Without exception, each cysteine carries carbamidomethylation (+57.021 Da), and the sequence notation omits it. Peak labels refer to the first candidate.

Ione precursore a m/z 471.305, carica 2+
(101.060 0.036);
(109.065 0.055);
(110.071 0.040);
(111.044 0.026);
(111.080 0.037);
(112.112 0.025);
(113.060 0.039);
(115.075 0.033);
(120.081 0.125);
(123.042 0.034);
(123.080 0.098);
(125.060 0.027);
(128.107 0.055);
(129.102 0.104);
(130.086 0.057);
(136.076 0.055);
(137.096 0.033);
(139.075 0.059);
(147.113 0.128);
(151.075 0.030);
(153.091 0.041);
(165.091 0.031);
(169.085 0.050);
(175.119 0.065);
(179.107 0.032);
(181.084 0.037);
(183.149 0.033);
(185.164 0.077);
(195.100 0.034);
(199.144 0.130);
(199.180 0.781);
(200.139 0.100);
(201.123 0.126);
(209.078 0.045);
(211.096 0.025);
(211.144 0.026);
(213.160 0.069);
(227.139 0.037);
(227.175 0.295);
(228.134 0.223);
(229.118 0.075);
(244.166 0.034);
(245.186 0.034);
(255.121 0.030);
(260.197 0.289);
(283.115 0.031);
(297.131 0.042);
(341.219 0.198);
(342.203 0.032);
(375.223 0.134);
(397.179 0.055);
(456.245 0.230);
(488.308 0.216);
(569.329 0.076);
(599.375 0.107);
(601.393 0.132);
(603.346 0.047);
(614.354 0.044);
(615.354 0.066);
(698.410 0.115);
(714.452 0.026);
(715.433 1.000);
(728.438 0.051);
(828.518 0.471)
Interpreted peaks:
y1 +K	147.11
y2 +I	260.20
y3 +D	375.22
y4 +L	488.31
y5 +I	601.39
y6 +N	715.43
y7 +L	828.52
b2 +IL	227.18
b3 +N	341.22
y1-H2O	129.10
y1-NH3	130.09
y6-NH3	698.41
a2	199.18
int LN-CO	200.14
int LD-CO	201.12
int LN	228.13
int LD	229.12
int ILD	342.20
int NILD	456.25
Possible identities:
1. ILNILDIK, 99%
Mods: none
Formula: C44H80N10O12
Intensity explained: 68%
Order taken from the database: none

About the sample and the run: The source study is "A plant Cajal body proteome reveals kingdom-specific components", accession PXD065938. Organism: Nicotiana benthamiana. Sample conditions: material: leaf nuclear fractions and isolated Cajal bodies; extract: fluorescence-activated sorted nuclei and particles, crosslink reversed; method: label-free, Orbitrap Exploris 480, top20 HCD; pooled peak list. Digestion was done with trypsin. Charge deconvolution was applied to those fragments whose charge was readable.